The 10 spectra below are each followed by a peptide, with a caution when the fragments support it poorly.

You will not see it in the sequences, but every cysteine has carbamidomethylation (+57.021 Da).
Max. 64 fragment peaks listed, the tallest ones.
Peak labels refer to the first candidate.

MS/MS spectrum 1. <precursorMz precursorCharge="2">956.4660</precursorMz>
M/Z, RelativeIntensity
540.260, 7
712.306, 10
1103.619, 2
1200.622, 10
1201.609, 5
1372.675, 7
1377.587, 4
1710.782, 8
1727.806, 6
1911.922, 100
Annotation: 540.260 is y4 | 712.306 is y6 +GD | 1377.587 is y12 | 1727.806 is y15 +PPR | 1200.622 is b11 | 1372.675 is b13 +GD | 1710.782 is y15-NH3 | 1911.922 is precursor
Suggested sequence: ALPPRPQPMPN[+0.9840]GDMFSR - 85%

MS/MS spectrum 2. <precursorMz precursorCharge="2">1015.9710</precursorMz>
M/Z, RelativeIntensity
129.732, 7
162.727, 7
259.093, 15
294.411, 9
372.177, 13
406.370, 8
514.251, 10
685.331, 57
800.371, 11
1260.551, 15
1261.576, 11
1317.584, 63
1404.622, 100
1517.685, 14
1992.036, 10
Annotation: 685.331 is y5 | 800.371 is y6 +N[+0.9840] | 1260.551 is y10 | 1317.584 is y11 +G | 1404.622 is y12 +S | 1517.685 is y13 +L | 259.093 is b2 +EE | 372.177 is b3 +I | 514.251 is b5 +AA
Suggested sequence: EEIAALSGPSEFN[+0.9840]EFYAR - 90%

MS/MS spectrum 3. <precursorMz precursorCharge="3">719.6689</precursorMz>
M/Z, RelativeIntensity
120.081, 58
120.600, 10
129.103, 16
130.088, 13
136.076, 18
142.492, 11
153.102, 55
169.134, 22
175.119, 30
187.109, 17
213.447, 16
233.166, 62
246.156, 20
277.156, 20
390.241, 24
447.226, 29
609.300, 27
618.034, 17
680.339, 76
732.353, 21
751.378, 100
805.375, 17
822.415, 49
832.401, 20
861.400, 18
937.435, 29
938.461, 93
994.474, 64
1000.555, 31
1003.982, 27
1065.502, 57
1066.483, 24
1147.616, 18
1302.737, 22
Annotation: 175.119 is y1 +R | 609.300 is y5 | 680.339 is y6 +A | 751.378 is y7 +A | 822.415 is y8 +A | 937.435 is y9 +N[+0.9840] | 994.474 is y10 +G | 1065.502 is y11 +A | 805.375 is y16(2+) | 233.166 is a2 | 120.081 is immonium F | 136.076 is immonium Y
Suggested sequence: FIDDGGNLLM[+15.9949]AGN[+0.9840]AAAGDVYR - 90%

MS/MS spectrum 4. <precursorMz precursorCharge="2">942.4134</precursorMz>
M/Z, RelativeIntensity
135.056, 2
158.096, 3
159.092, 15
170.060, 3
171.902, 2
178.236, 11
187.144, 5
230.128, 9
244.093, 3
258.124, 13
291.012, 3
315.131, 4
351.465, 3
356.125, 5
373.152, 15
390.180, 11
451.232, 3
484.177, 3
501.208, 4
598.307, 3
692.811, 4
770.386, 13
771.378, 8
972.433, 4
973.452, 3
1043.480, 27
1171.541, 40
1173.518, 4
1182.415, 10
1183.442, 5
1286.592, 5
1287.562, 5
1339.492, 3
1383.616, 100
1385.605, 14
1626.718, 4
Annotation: 451.232 is y3 +FER | 598.307 is y4 +F | 770.386 is y6 +AT | 972.433 is y8 +SD | 1043.480 is y9 +A | 1171.541 is y11 +GA | 1383.616 is y13 +PD | 1626.718 is y15 +DQ | 258.124 is b2 +WA | 373.152 is b3 +D | 501.208 is b4 +Q | 484.177 is b4-NH3 | 230.128 is a2 | 244.093 is internal DQ | 315.131 is internal ADQ | 159.092 is immonium W
Suggested sequence: WADQPDGAASDATFFER - 99%

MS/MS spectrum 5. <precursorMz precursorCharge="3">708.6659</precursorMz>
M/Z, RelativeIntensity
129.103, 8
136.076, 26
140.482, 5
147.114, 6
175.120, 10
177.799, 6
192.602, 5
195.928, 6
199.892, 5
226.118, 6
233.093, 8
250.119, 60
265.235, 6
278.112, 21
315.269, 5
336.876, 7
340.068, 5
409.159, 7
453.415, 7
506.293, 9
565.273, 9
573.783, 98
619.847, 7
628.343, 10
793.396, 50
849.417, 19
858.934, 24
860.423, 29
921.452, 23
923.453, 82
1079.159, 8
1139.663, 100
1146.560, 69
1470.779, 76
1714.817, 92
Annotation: 175.120 is y1 +R | 506.293 is y8(2+) | 1139.663 is y9 +K | 1470.779 is y12 +SED | 793.396 is y13(2+) +D | 1714.817 is y14 +E | 923.453 is y15(2+) +M | 278.112 is b2 +NY | 409.159 is b3 +M | 849.417 is y14-NH3(2+) | 250.119 is a2 | 136.076 is immonium Y
Suggested sequence: NYMEDSEDKPIQENVRR at M+1 - 90%

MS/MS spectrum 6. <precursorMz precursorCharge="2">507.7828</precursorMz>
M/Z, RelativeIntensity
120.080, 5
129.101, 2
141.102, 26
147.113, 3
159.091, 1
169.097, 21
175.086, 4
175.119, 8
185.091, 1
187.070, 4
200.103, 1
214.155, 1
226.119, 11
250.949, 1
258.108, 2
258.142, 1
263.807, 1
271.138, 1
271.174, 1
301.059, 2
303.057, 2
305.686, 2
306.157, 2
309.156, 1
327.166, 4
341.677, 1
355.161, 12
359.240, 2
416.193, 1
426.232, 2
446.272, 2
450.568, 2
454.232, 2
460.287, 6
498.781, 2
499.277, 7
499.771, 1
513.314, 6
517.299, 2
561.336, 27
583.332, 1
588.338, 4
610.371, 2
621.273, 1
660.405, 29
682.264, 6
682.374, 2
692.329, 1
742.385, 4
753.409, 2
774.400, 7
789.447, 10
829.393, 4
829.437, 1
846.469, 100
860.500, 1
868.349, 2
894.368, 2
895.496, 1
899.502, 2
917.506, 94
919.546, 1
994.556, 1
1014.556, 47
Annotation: 175.119 is y1 +R | 359.240 is y3 +AI | 460.287 is y4 +T | 561.336 is y5 +T | 660.405 is y6 +V | 789.447 is y7 +E | 846.469 is y8 +G | 917.506 is y9 +A | 169.097 is b2 +PA | 226.119 is b3 +G | 355.161 is b4 +E | 454.232 is b5 +V | 271.174 is y2-NH3 | 829.437 is y8-NH3 | 899.502 is y9-H2O | 141.102 is a2 | 327.166 is a4 | 426.232 is a5 | 498.781 is precursor-H2O(2+) | 1014.556 is precursor | 187.070 is internal GE | 258.108 is internal AGE
Suggested sequence: PAGEVTTAIR - 99%

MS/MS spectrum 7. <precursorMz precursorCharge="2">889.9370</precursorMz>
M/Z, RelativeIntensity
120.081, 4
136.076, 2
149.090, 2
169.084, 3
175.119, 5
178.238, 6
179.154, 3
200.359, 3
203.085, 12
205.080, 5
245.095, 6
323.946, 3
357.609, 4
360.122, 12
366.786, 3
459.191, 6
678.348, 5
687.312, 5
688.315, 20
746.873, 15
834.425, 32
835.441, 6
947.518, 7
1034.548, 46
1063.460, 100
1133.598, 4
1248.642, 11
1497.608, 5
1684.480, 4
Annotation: 175.119 is y1 +R | 678.348 is y6 | 834.425 is y8 +GV | 947.518 is y9 +I | 1034.548 is y10 +S | 1133.598 is y11 +V | 1248.642 is y12 +D | 746.873 is y14(2+) +PM[+15.9949] | 360.122 is internal PM[+15.9949]D | 459.191 is internal DVPM[+15.9949]
Suggested sequence: ADVPM[+15.9949]DVSIGVSESSLR at M+1 - 95%

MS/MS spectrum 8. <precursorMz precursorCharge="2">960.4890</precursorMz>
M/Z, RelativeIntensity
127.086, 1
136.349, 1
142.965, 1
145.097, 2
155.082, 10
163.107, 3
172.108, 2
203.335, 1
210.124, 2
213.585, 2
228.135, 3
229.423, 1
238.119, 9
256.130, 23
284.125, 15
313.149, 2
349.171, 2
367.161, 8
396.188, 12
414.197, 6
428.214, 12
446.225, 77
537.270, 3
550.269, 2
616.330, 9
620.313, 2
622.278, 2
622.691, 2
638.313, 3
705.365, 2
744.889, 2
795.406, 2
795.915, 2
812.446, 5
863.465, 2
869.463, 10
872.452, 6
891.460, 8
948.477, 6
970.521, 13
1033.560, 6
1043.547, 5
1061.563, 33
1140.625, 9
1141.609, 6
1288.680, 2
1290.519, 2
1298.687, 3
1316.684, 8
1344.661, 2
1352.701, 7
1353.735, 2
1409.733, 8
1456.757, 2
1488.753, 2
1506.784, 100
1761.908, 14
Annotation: no ion series assigned
Suggested sequence: unknown

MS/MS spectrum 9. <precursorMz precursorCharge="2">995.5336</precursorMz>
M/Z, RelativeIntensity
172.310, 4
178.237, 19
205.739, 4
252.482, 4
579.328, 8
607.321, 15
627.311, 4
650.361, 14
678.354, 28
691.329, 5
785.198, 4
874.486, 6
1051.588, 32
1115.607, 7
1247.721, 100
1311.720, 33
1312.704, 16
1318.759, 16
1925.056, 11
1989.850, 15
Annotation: 691.329 is y6 | 1115.607 is y10 | 1311.720 is y12 +PV | 607.321 is b5 | 678.354 is b6 +A | 874.486 is b8 +PV | 1247.721 is y12-CH4SO | 1318.759 is y13-CH4SO | 579.328 is a5
Suggested sequence: LLDQHAPVPILTPSGQM[+15.9949]R at M+1 - 55%

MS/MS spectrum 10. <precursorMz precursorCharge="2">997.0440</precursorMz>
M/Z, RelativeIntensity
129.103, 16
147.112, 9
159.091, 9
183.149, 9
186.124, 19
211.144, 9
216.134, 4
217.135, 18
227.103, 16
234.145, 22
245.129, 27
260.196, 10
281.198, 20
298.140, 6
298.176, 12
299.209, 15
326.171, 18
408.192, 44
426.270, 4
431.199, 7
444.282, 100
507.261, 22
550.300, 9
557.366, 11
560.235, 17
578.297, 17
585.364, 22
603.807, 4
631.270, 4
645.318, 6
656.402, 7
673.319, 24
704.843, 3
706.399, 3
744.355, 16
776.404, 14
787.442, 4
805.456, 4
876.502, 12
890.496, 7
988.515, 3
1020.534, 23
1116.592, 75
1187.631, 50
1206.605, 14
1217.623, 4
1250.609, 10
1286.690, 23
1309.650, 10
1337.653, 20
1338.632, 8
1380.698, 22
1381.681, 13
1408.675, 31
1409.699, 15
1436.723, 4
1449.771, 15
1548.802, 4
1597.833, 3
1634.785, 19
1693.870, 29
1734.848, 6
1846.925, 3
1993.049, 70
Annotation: 147.112 is y1 +K | 234.145 is y2 +S | 444.282 is y4 +PL | 557.366 is y5 +I | 890.496 is y8 +GFE | 1116.592 is y10 +PE | 1187.631 is y11 +A | 1286.690 is y12 +V | 1449.771 is y13 +Y | 1693.870 is y15 +PF | 186.124 is b2 +GK | 299.209 is b3 +L | 706.399 is b6 +PFY | 805.456 is b7 +V | 876.502 is b8 +A | 1548.802 is b14 | 129.103 is y1-H2O | 216.134 is y2-H2O | 426.270 is y4-H2O | 281.198 is b3-H2O | 787.442 is b7-H2O | 183.149 is internal LP-CO | 211.144 is internal LP | 217.135 is internal PF-CO | 227.103 is internal PE | 245.129 is internal PF | 298.140 is internal APE | 298.176 is internal PLS | 408.192 is internal PFY | 507.261 is internal PFYV | 560.235 is internal PEGFE | 578.297 is internal PFYVA | 673.319 is internal PEGFEI
Suggested sequence: GKLPFYVAPEGFEIPLSK at M+1 - 99%

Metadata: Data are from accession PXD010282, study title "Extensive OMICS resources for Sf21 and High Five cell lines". The study covers Spodoptera frugiperda and Trichoplusia ni. Digestion: trypsin. Where isotope peaks gave a fragment's charge, it was converted to its singly charged m/z.